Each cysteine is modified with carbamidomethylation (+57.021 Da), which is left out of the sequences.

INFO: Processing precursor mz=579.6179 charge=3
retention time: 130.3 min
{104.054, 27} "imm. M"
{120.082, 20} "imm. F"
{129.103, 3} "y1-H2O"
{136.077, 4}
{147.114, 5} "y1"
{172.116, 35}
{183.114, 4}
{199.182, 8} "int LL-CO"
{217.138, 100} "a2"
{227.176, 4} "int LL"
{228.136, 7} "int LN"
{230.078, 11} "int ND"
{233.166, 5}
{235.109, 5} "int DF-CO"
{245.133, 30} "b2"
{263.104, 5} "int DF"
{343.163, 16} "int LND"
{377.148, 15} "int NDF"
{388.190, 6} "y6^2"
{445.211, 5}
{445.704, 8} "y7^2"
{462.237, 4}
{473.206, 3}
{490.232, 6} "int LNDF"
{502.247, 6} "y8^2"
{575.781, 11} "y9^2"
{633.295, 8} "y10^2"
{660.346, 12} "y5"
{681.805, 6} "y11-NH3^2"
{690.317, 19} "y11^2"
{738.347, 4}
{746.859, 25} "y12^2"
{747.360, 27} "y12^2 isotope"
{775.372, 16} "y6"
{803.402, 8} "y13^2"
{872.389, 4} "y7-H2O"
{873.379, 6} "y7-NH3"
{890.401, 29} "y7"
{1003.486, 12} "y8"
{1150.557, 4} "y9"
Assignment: MLLNDFLN(deam)DQNRDK
Estimated probability: 99%
Not ruled out: -
Modifications: deamidation on N8
Explained intensity: 88%
Bonds covered: 10 of 13
Source protein: Hydroxymethylglutaryl-CoA synthase, cytoplasmic (HMGCS1, Q01581)
Protein's organism: Homo sapiens
Observed mass: 1735.832 Da
Stretches of unproven order: Q10-D13

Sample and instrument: Taxon: Homo sapiens. Sample conditions: method: Q Exactive, LC-MS/MS. Digested with trypsin. Fragmentation used: HCD.